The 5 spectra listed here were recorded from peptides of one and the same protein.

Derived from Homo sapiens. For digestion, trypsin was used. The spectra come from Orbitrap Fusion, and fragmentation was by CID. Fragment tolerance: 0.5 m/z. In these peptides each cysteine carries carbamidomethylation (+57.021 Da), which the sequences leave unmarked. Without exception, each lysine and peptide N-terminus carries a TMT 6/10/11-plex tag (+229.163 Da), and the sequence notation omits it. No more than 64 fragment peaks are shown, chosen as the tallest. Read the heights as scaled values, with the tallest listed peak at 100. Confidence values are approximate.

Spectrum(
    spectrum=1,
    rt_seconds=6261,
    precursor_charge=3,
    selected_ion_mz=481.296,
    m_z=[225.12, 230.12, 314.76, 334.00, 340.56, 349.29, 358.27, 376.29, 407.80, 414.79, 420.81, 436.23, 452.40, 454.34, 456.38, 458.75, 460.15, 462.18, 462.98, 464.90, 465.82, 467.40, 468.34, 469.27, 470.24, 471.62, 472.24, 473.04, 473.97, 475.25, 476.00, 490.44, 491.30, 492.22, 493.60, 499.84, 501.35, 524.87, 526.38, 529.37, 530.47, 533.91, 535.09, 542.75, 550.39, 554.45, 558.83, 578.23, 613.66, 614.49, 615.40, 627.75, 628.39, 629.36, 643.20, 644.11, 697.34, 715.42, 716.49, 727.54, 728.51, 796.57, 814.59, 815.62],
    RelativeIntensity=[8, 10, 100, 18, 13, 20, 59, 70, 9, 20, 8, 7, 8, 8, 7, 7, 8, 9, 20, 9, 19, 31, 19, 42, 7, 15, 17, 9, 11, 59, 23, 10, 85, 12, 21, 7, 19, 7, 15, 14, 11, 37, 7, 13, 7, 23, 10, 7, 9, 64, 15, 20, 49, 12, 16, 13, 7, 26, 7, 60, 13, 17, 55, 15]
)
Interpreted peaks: 376.29 (y1), 491.30 (y2), 628.39 (y3), 715.42 (y4), 414.79 (y5 2+), 471.62 (y6 2+), 550.39 (y8 2+), 501.35 (b3), 614.49 (b4), 727.54 (b5), 814.59 (b6), 407.80 (b6 2+), 533.91 (b8 2+), 697.34 (y4-H2O), 796.57 (b6-H2O), 467.40 (b7-H2O 2+), 524.87 (b8-H2O 2+), 314.76 (y6 3+ or y3 2+), 358.27 (y4 2+ or y1-H2O), 475.25 (p-H2O 3+), 492.22 (y2 iso1), 615.40 (b4 iso1), 629.36 (y3 iso1), 716.49 (y4 iso1), 728.51 (b5 iso1), 815.62 (b6 iso1)
Ranked matches:
* LSALLSHDK 0.99

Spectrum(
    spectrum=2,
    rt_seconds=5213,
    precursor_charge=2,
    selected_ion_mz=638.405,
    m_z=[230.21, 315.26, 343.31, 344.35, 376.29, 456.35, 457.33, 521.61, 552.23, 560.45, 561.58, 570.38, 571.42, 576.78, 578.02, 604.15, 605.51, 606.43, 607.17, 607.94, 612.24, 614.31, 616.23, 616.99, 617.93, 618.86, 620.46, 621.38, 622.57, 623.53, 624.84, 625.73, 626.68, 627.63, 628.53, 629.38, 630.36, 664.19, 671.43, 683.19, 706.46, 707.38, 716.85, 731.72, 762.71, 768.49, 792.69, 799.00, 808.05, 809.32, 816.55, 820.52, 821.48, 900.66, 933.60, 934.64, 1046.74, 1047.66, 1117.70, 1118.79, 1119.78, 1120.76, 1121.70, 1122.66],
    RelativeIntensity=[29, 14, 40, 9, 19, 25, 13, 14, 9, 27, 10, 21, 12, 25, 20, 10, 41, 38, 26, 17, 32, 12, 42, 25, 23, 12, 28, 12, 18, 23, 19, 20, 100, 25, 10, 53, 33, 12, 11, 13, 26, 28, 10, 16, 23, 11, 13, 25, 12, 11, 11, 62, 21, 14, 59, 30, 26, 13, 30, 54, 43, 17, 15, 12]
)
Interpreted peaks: 376.29 (y1), 605.51 (y3), 706.46 (y4), 820.52 (y5), 933.60 (y6), 343.31 (b1), 456.35 (b2), 570.38 (b3), 671.43 (b4), 900.66 (b6), 315.26 (a1), 629.38 (p-H2O 2+), 821.48 (y5 iso1), 934.64 (y6 iso1)
Ranked matches:
* LLNTTQK 0.95

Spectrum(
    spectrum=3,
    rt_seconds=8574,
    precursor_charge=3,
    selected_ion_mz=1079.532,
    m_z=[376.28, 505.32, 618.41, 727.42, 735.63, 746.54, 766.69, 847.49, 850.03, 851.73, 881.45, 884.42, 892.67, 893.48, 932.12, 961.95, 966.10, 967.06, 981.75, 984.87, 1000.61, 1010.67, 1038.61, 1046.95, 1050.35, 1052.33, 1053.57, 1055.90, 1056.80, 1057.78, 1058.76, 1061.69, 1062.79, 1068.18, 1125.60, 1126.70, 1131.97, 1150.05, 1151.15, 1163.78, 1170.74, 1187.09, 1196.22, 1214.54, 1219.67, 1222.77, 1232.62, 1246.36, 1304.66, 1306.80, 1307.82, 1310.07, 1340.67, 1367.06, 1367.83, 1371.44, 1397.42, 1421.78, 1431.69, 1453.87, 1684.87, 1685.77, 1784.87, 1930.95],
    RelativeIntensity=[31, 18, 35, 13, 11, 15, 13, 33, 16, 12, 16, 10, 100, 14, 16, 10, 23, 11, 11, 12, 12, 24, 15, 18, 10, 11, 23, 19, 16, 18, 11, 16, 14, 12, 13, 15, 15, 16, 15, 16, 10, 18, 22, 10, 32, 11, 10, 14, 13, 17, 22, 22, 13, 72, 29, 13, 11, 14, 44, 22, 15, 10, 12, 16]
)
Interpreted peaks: 376.28 (y1), 505.32 (y2), 618.41 (y3), 746.54 (y4), 847.49 (y5), 1219.67 (y9), 1306.80 (y10), 1453.87 (y11), 727.42 (y11 2+), 884.42 (y14 2+), 881.45 (b5), 1125.60 (b7), 1340.67 (b9), 1684.87 (b12), 892.67 (b13 2+), 1930.95 (b14), 966.10 (b14 2+), 1246.36 (b20 2+), 1310.07 (b21 2+), 1367.06 (b22 2+), 1421.78 (y23-H2O 2+), 1000.61 (b15-H2O 2+), 1685.77 (b12 iso1)
Ranked matches:
* FEDFLEDSQESQVFSGSDITQLEK 0.99

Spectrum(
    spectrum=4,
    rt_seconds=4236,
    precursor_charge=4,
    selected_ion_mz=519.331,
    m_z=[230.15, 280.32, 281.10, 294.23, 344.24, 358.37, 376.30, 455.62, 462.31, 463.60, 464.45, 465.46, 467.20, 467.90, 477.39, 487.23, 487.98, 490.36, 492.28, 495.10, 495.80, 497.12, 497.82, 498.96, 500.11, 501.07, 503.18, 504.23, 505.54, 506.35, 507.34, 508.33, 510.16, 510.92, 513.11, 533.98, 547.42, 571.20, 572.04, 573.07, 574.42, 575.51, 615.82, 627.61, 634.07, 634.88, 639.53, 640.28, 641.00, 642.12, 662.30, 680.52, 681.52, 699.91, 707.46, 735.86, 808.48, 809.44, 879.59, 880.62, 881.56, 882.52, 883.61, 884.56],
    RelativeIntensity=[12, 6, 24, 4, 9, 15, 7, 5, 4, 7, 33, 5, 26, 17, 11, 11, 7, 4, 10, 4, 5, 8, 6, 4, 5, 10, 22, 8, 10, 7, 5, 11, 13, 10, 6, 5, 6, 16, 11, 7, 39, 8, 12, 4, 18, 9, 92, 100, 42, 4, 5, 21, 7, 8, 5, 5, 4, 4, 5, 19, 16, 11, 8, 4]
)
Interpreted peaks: 376.30 (y1), 477.39 (y2), 574.42 (y6 2+), 680.52 (y8 2+), 464.45 (b4 2+), 571.20 (b6 2+), 358.37 (b2 2+ or y1-H2O)
Ranked matches:
* KQPDVDKVTK 0.98

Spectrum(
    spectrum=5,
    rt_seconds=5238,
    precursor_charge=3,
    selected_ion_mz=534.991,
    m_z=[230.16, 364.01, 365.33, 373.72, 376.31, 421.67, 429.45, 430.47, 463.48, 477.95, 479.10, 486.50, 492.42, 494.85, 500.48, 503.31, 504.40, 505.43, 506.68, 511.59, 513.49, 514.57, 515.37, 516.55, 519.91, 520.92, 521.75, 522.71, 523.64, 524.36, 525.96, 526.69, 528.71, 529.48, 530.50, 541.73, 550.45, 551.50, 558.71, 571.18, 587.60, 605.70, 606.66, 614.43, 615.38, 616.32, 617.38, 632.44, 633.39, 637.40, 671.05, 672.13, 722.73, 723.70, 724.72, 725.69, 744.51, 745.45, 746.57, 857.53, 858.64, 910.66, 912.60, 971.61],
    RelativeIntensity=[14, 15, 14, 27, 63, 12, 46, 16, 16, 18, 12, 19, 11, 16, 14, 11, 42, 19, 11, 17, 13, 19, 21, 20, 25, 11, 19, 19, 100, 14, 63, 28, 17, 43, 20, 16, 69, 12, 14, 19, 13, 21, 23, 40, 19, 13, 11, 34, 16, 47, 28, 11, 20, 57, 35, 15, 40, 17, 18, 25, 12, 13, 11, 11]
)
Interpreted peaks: 376.31 (y1), 504.40 (y2), 632.44 (y3), 746.57 (y4), 373.72 (y4 2+), 515.37 (b3), 744.51 (b5), 857.53 (b6), 429.45 (b6 2+), 971.61 (b7), 486.50 (b7 2+), 550.45 (b8 2+), 614.43 (b9 2+ or y3-H2O), 505.43 (y2 iso1), 633.39 (y3 iso1), 745.45 (b5 iso1), 858.64 (b6 iso1)
Ranked matches:
* TLATQLNQQK 0.99

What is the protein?
Dystonin (DST, Q03001).